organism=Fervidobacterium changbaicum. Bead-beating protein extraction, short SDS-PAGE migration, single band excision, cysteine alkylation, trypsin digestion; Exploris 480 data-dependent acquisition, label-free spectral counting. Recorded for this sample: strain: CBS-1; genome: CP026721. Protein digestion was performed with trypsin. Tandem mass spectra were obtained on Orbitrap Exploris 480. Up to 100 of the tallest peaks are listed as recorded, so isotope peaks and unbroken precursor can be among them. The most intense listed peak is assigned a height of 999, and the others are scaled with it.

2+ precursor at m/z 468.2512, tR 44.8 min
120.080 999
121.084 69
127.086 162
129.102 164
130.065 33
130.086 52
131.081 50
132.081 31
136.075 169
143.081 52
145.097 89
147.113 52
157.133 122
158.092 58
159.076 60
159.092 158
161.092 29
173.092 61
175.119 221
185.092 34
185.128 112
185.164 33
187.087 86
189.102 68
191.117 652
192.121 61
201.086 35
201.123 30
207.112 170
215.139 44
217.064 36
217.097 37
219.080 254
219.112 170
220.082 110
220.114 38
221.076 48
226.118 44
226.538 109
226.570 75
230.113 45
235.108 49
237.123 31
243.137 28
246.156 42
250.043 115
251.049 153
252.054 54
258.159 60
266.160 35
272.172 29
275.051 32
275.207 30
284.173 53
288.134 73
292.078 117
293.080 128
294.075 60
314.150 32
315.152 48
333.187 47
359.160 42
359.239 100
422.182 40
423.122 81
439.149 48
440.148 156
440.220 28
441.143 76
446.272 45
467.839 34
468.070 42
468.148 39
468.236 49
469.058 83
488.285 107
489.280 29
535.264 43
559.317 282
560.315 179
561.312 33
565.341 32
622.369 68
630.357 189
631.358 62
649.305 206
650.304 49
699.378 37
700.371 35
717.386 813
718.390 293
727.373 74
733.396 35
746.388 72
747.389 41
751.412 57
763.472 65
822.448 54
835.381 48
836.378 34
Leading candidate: AFSAAELAR
Probability correct: 0.99
Next best: none close
Molecular formula: C41H66N12O13
Monoisotopic mass: 934.4872 Da
Precursor mass error: +0.7 ppm
Cleavages seen: 7 of 8
Protein's organism: Fervidobacterium changbaicum
Termini: one end was not made by the enzyme
Order taken from the database: A1-F2
Labelled peaks:
ion	m/z
y1	175.12
y2	246.16
y3	359.24
y4	488.29
y5	559.32
y6	630.36
y7	717.39
b2	219.11
y1-NH3	158.09
y7-H2O	699.38
b3-H2O	288.13
a2	191.12
internal-SA-CO	131.08
internal-AA	143.08
internal-LA-CO	157.13
internal-SA	159.08
internal-AE-CO	173.09
internal-LA	185.13
internal-AE	201.09
internal-FS-CO	207.11
internal-FS-H2O	217.10
internal-SAA	230.11
internal-FS	235.11
immonium F	120.08
immonium F 13C	121.08
a2 13C	192.12
b2 13C	220.11
y5 13C	560.32
y6 13C	631.36
y7 13C	718.39